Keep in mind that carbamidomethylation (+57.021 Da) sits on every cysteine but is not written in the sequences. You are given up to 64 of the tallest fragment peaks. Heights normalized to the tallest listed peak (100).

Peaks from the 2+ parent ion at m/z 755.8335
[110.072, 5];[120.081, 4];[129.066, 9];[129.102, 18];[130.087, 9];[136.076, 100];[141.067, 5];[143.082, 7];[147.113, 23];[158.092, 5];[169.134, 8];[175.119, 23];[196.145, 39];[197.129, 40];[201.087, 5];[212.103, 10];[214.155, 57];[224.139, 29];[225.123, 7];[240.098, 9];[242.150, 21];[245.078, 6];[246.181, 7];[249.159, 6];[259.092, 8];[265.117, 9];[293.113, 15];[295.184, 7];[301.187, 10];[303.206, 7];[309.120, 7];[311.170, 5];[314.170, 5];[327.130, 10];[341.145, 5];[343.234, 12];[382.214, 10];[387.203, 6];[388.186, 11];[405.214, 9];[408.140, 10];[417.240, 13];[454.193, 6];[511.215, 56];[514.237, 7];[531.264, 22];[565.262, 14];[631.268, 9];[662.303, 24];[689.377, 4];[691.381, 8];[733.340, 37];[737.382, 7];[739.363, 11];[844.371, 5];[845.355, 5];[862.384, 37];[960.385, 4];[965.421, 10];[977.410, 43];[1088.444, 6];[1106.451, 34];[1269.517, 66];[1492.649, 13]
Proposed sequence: QLYEDEAMNNQR
Assignment confidence: very high, 99%
Formula: C61H95N19O24S | Monoisotopic mass: 1509.6518 Da | Error: +0.4 ppm | Backbone bonds with an ion: 8 of 11 | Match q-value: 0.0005 | Precursor neutral mass: 1509.652 Da
Fragment assignments: y1 (175.119) | y4 (531.264) | y5 (662.303) | y6 (733.340) | y7 (862.384) | y8 (977.410) | y9 (1106.451) | y10 (1269.517) | b2 (242.150) | b3 (405.214) | y1-NH3 (158.092) | y4-NH3 (514.237) | y7-H2O (844.371) | y7-NH3 (845.355) | y8-NH3 (960.385) | y9-H2O (1088.444) | b2-H2O (224.139) | b2-NH3 (225.123) | b3-H2O (387.203) | b3-NH3 (388.186) | b5-H2O (631.268) | a2 (214.155) | internal EA (201.087) | internal ED (245.078) | internal YE-CO (265.117) | internal YE (293.113) | internal YED (408.140) | Y immonium (136.076)

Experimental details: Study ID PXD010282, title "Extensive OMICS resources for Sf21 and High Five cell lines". The study covers Spodoptera frugiperda and Trichoplusia ni. Sample details: strain: Sf21; material: cells; extract: tryptic peptides, high pH reversed-phase prefractionated; method: MaxQuant Andromeda peak list, HCD FTMS. Proteolytic enzyme: trypsin. Charge deconvolution was applied to those fragments whose charge was readable.